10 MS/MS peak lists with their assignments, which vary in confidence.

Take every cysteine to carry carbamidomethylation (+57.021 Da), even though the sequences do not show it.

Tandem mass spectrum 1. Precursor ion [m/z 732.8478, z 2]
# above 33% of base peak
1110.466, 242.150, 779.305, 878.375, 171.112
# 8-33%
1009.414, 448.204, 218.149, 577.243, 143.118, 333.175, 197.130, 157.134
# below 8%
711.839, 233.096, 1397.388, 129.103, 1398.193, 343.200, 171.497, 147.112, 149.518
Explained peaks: 147.11 y1 +K; 218.15 y2 +A; 333.18 y3 +D; 448.20 y4 +N[Deamidated]; 577.24 y5 +E; 779.31 y7 +SD; 878.38 y8 +V; 1009.41 y9 +M; 1110.47 y10 +T; 171.11 b2 +GL; 242.15 b3 +A; 129.10 y1-18; 143.12 a2; 233.10 int. TM
Call: GLAITMVSDEN[Deamidated]DAK (almost certain)

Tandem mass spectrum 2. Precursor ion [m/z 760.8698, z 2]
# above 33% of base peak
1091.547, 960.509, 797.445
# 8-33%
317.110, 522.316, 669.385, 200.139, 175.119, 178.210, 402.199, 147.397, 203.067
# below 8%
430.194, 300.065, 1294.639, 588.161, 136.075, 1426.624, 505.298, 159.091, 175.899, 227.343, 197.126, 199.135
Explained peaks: 175.12 y1 +R; 522.32 y4 +PLH; 669.39 y5 +F; 797.45 y6 +Q; 960.51 y7 +Y; 1091.55 y8 +M; 203.07 b2 +SN[Deamidated]; 317.11 b3 +N; 430.19 b4 +I; 402.20 a4; 136.08 imm Y
Call: SN[Deamidated]NIMYQFPLHR (highly likely)

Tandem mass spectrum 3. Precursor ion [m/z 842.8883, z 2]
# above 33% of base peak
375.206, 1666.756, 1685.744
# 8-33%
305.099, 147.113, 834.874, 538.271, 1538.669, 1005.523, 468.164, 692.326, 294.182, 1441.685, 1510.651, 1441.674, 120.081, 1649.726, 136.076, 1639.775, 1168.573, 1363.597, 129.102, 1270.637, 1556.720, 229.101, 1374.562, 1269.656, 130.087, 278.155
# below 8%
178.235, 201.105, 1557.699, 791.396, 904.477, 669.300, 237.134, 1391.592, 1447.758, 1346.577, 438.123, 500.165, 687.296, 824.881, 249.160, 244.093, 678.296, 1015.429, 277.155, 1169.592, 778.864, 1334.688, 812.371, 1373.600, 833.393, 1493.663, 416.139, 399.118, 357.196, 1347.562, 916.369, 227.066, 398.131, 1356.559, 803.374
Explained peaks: nothing assigned
Call: no reliable match

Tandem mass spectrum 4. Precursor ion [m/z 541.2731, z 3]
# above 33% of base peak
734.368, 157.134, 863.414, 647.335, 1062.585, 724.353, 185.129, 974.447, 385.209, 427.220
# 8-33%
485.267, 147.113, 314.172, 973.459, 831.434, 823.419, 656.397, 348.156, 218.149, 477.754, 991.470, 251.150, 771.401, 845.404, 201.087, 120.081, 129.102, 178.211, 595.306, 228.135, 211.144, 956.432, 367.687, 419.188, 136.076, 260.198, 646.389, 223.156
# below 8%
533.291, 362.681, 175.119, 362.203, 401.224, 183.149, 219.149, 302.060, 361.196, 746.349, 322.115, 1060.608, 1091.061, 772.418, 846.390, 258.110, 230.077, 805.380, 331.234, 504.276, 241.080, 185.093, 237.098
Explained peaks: 147.11 y1 +K; 218.15 y2 +A; 331.23 y3 +I; 533.29 y5 +SN[Deamidated]; 647.34 y6 +N; 734.37 y7 +S; 367.69 y7^2; 863.41 y8 +E; 991.47 y9 +Q; 185.13 b2 +AI; 314.17 b3 +E; 385.21 b4 +A; 129.10 y1-18; 845.40 y8-18; 846.39 y8-17; 973.46 y9-18; 974.45 y9-17; 157.13 a2; 201.09 int. EA; 228.14 int. VQ; 258.11 int. QE; 348.16 int. EAF; 120.08 imm F
Call: AIEAFVQESNSN[Deamidated]IAK (highly likely) / AIEAFVQESN[Deamidated]SNIAK (less likely)
The fragments leave the site open.

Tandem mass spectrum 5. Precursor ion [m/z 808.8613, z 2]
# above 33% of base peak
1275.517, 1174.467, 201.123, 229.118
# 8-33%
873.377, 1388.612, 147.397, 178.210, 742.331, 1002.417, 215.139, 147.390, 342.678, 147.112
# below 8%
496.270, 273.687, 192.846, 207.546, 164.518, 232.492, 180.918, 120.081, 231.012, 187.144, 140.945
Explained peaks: 147.11 y1 +K; 742.33 y6; 873.38 y7 +M; 1002.42 y8 +E; 1174.47 y10 +GD; 1275.52 y11 +T; 1388.61 y12 +I; 229.12 b2 +DI; 201.12 a2; 187.14 int. IT-28; 215.14 int. IT; 120.08 imm F
Call: DIITGDEMFSDT[Dehydrated]YK (less likely) / DIITGDEMFSD[Dehydrated]TYK (less likely) / DIITGDEMFS[Dehydrated]DTYK (less likely)
The fragments leave the site open.

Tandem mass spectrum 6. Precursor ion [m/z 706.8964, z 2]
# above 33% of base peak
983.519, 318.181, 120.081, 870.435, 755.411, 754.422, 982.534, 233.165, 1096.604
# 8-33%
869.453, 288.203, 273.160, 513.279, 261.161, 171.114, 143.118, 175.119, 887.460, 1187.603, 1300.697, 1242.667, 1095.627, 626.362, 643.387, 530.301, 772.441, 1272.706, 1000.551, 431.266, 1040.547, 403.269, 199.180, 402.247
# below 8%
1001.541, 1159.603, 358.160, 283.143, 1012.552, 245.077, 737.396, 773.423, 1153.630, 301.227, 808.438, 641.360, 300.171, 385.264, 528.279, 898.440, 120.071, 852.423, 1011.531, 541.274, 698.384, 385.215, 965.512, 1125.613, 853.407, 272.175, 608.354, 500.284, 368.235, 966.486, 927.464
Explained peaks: 175.12 y1 +R; 288.20 y2 +L; 402.25 y3 +N; 530.30 y4 +Q; 643.39 y5 +L; 754.42 y6 +E[Dehydrated]; 869.45 y7 +D; 982.53 y8 +I; 1095.63 y9 +I; 1242.67 y10 +F; 171.11 b2 +GL; 318.18 b3 +F; 431.27 b4 +I; 1125.61 b10; 385.22 y3-17; 513.28 y4-17; 626.36 y5-17; 737.40 y6-17; 852.42 y7-17; 965.51 y8-17; 300.17 b3-18; 641.36 b6-18; 143.12 a2; 403.27 a4; 698.38 prec-17^2; 233.17 int. LF-28; 261.16 int. LF; 120.08 imm F
Call: GLFIIDE[Dehydrated]LQNLR (more likely than not) / GLFIID[Dehydrated]ELQNLR (less likely)
The fragments leave the site open.

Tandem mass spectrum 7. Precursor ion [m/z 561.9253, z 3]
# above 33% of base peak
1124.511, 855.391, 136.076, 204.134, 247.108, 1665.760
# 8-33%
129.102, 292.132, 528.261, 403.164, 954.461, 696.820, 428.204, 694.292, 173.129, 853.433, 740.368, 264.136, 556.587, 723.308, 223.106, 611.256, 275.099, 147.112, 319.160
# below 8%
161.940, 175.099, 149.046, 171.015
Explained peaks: 147.11 y1 +K; 204.13 y2 +G; 319.16 y3 +N[Deamidated]; 740.37 y7; 855.39 y8 +D; 428.20 y8^2; 954.46 y9 +V; 528.26 y10^2 +T; 696.82 y13^2 +SSY; 292.13 b2 +QY; 129.10 y1-18; 275.10 b2-17; 611.26 b5-18; 264.14 a2; 136.08 imm Y
Call: QYSSYTVDGHNLN[Deamidated]GK (almost certain)

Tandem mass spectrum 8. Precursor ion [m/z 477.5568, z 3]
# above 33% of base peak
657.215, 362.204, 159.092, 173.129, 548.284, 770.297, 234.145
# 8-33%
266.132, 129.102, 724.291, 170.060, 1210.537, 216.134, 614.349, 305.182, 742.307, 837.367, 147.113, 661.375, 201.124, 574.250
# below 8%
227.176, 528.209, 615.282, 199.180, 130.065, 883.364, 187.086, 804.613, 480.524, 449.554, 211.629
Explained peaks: 147.11 y1 +K; 234.15 y2 +S; 305.18 y3 +A; 362.20 y4 +G; 548.28 y5 +W; 661.38 y6 +L; 201.12 b2 +SI; 657.22 b6; 770.30 b7 +L; 129.10 y1-18; 216.13 y2-18; 266.13 y5-17^2; 173.13 a2; 742.31 a7; 199.18 int. LL-28; 227.18 int. LL; 159.09 imm W
Call: SIEMDGLLWGASK plus an aluminium ion in place of three protons (+23.958 Da), site not determined (highly likely)

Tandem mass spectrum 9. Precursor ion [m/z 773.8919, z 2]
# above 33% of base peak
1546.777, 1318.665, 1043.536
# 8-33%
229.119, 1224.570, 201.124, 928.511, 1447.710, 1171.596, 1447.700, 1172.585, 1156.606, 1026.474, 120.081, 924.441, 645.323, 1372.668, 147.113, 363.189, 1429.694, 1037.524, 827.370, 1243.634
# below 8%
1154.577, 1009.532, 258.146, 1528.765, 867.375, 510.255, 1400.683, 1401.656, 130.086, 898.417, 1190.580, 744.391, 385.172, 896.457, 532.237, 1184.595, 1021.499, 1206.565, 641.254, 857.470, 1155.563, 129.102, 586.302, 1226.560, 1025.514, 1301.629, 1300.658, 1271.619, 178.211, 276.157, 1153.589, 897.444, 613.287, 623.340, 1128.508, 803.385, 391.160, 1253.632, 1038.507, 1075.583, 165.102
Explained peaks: nothing assigned
Call: unknown

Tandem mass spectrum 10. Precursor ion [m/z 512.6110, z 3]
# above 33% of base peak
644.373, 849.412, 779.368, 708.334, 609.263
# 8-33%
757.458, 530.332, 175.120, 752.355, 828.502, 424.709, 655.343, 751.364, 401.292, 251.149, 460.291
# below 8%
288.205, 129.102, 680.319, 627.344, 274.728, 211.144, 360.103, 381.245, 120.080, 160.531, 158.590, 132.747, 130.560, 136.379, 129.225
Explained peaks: 175.12 y1 +R; 288.21 y2 +I; 401.29 y3 +L; 530.33 y4 +E; 644.37 y5 +N; 757.46 y6 +I; 828.50 y7 +A; 251.15 b2 +LH; 609.26 b5 +QN[Deamidated]D; 708.33 b6 +V; 779.37 b7 +A; 627.34 y5-17
Call: LHQN[Deamidated]DVAINELIR (highly likely) / LHQ[Deamidated]NDVAINELIR (less likely)
The fragments leave the site open.

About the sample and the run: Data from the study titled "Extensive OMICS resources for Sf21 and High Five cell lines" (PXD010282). The study covers Spodoptera frugiperda and Trichoplusia ni. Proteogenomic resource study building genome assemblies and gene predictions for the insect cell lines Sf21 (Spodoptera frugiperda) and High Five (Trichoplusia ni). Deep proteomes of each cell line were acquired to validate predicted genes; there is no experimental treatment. Cleaved with trypsin. Fragment m/z values are singly charged equivalents where a charge could be assigned, and as recorded otherwise.